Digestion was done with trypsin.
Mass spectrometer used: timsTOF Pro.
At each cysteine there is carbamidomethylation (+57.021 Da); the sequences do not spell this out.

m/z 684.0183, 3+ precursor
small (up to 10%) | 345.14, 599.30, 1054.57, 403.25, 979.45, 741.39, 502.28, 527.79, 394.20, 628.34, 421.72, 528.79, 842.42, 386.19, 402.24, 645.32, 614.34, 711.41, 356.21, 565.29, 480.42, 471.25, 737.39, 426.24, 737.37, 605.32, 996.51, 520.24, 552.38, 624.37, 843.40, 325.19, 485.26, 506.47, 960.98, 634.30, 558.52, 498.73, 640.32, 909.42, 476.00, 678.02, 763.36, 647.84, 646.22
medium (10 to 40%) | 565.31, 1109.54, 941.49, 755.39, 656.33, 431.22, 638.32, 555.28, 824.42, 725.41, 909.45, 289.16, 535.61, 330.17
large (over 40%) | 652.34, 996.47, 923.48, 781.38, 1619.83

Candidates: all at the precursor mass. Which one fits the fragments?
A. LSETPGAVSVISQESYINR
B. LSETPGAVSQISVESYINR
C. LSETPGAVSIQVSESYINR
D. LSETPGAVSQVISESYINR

LSETPGAVSVISQESYINR, option A. Matched b and y ions: 18 for A, 11 for B, 11 for C and 11 for D.

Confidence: secure
Assignments:
* 289.16 = y2
* 402.24 = y3
* 565.31 = y4
* 652.34 = y5
* 781.38 = y6
* 909.45 = y7
* 996.47 = y8
* 498.73 = y8++
* 1109.54 = y9
* 555.28 = y9++
* 1619.83 = y15
* 330.17 = b3
* 431.22 = b4
* 656.33 = b7
* 755.39 = b8
* 842.42 = b9
* 941.49 = b10
* 1054.57 = b11
* 763.36 = y6-H2O
* 979.45 = y8-NH3
* 638.32 = b7-H2O
* 737.37 = b8-H2O
* 824.42 = b9-H2O
* 923.48 = b10-H2O
* 678.02 = prec-H2O+++
* 325.19 = int. PGAV